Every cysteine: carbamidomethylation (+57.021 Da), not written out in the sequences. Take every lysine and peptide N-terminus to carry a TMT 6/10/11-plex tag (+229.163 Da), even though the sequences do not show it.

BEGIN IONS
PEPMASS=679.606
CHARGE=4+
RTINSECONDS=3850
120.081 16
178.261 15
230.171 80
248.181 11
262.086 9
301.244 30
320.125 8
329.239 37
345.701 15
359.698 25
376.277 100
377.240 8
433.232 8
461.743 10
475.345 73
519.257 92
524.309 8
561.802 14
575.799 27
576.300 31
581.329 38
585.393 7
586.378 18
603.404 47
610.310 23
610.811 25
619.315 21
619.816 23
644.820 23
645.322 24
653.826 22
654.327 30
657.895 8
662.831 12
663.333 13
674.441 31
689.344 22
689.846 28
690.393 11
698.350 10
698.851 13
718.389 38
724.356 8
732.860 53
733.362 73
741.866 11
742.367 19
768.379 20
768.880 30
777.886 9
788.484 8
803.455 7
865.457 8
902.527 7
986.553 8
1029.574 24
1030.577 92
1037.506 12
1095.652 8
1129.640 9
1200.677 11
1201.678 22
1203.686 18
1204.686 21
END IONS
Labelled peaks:
ion	m/z
y1	376.277
y2	475.345
y3	603.404
y4	674.441
y5	788.484
y6	902.527
b1	377.240
b2	524.309
b3	581.329
b4	718.389
b4++	359.698
b5	865.457
b5++	433.232
b6++	461.743
b7	1037.506
b7++	519.257
b8++	575.799
b9++	619.315
b10++	662.831
b11++	698.350
b12++	741.866
y3-H2O	585.393
y3-NH3	586.378
b9-H2O++	610.310
b10-H2O++	653.826
b11-H2O++	689.344
b12-H2O++	732.860
b13-H2O++	768.379
a4	690.393
M[+15.9949]N internal	262.086
FGD internal	320.125
imm. F	120.081
tag ion	230.171
b8++ 13C	576.300
b9-H2O++ 13C	610.811
b9++ 13C	619.816
b10-H2O++ 13C	654.327
b10++ 13C	663.333
b11-H2O++ 13C	689.846
b11++ 13C	698.851
b12-H2O++ 13C	733.362
b12++ 13C	742.367
b13-H2O++ 13C	768.880
Sequence: FFGHFGDLSSASAIM[+15.9949]NNAQVK
Match confidence: confident, 99%
PTMs: oxidation on M15; Theoretical neutral mass: 2714.3892 Da; Cleavages seen: 18 of 20; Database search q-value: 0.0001; Precursor neutral mass: 2714.395 Da; Order taken from the database: A13-M15

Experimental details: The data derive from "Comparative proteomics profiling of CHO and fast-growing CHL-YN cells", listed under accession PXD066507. Species sampled: Cricetulus griseus. The sample: tmt channels: CHO-K1-IgG cells, CHL-YN-IgG cells, lung tissue (triplicates); fraction: 24. Digested with trypsin. Acquisition: HCD on Orbitrap Fusion Lumos.